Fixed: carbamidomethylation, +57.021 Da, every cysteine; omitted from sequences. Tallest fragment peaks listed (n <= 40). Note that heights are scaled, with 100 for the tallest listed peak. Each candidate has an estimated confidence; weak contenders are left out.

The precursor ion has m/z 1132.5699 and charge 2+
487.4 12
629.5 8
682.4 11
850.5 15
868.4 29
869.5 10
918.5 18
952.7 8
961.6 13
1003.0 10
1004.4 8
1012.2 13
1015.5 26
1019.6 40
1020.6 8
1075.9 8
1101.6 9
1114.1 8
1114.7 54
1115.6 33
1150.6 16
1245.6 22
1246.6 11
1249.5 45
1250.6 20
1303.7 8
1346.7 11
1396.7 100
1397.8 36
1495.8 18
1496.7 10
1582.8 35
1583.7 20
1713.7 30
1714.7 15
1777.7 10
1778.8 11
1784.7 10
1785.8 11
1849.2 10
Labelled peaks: 487.4 y4; 629.5 y6; 918.5 y8; 1019.6 y9; 1150.6 y10; 1249.5 y11; 1396.7 y12; 1495.8 y13; 1582.8 y14; 1713.7 y15; 1784.7 y16; 961.6 y17^2; 1012.2 y18^2; 1075.9 y19^2; 682.4 b6; 868.4 b8; 1015.5 b9; 1114.7 b10; 1245.6 b11; 1346.7 b12; 1003.0 y18-18^2; 850.5 b8-18; 869.5 b8+i; 1020.6 y9+i; 1115.6 b10+i; 1246.6 b11+i; 1250.6 y11+i; 1397.8 y12+i; 1496.7 y13+i; 1583.7 y14+i; 1714.7 y15+i; 1785.8 y16+i
Shortlist:
  LKTHAMSVFVMTCEAAAQLR (0.99)
Modified residues: only the fixed ones | Chemical formula: C97H162N28O28S3 | Monoisotopic mass: 2263.1275 Da | Error: -1.0 ppm | Matched intensity: 91% | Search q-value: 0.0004 | Order taken from the database: C13-E14, A17-R20

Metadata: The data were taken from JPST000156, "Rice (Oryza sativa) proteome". The sample was prepared from Oryza sativa. Conditions of this sample: material: undifferentiated cultured cells; extract: tryptic digest. Protease used: trypsin. For these measurements the instrument was LTQ Orbitrap. Fragment tolerance: 0.5 m/z.